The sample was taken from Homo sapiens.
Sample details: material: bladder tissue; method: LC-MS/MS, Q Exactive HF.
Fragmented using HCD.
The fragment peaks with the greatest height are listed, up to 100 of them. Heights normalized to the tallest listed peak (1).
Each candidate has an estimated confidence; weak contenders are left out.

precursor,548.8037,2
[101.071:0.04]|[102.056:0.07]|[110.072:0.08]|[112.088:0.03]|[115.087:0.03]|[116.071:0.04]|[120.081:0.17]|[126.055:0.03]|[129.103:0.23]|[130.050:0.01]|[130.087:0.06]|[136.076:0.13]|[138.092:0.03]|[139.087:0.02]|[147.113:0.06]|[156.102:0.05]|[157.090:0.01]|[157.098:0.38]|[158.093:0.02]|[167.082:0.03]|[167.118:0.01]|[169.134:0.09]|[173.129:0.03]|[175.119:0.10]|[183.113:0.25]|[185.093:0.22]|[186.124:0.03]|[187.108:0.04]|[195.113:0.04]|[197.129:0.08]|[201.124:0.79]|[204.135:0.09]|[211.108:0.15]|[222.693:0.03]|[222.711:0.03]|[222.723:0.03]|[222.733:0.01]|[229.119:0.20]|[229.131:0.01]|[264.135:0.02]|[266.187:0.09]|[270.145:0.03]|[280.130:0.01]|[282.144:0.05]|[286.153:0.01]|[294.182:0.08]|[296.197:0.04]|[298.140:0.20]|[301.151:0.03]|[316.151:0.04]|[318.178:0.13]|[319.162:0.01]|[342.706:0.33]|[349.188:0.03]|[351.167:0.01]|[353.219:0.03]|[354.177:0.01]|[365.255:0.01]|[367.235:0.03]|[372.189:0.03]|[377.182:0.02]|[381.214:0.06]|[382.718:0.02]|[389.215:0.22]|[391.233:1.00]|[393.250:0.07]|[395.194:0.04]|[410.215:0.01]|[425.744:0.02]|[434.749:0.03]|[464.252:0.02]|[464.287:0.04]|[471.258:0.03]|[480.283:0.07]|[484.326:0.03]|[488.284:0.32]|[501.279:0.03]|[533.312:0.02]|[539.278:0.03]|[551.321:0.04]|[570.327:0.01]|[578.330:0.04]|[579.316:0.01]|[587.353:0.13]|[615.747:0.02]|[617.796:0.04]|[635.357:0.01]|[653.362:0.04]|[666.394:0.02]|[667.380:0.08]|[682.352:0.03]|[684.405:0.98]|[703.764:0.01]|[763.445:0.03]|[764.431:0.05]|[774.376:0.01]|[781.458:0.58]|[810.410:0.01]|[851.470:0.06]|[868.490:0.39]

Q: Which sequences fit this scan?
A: EVSPPVVANGK, confident

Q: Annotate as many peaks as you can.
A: 102.056 (a(1)) | 129.103 (y(1)-H2O) | 130.087 (y(1)-NH3) | 147.113 (y(1)) | 157.098 (internal SP-CO) | 167.082 (internal SP-H2O) | 167.118 (internal PP-CO) | 169.134 (internal PV-CO) | 185.093 (internal SP) | 186.124 (y(2)-H2O) | 187.108 (y(2)-NH3) | 195.113 (internal PP) | 197.129 (internal PV) | 201.124 (a(2)) | 204.135 (y(2)) | 211.108 (b(2)-H2O) | 229.119 (b(2)) | 264.135 (internal SPP-H2O) | 282.144 (internal SPP) | 294.182 (y(6) 2+) | 296.197 (internal PVV) | 298.140 (b(3)-H2O) | 301.151 (y(3)-NH3) | 316.151 (b(3)) | 318.178 (y(3)) | 342.706 (y(7) 2+) | 367.235 (internal PVVA) | 372.189 (y(4)-NH3) | 381.214 (internal VSPP) | 382.718 (y(8)-NH3 2+) | 389.215 (y(4)) | 391.233 (y(8) 2+) | 393.250 (internal PPVV) | 395.194 (b(4)-H2O) | 425.744 (y(9)-H2O 2+) | 434.749 (y(9) 2+) | 464.287 (internal PPVVA) | 471.258 (y(5)-NH3) | 488.284 (y(5)) | 570.327 (y(6)-NH3) | 578.330 (internal PPVVAN) | 587.353 (y(6)) | 667.380 (y(7)-NH3) | 684.405 (y(7)) | 764.431 (y(8)-NH3) | 781.458 (y(8)) | 851.470 (y(9)-NH3) | 868.490 (y(9))

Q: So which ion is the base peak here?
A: That's y(8) 2+ at m/z 391.233, in other words the last 8 residues (PPVVANGK), charge 2+.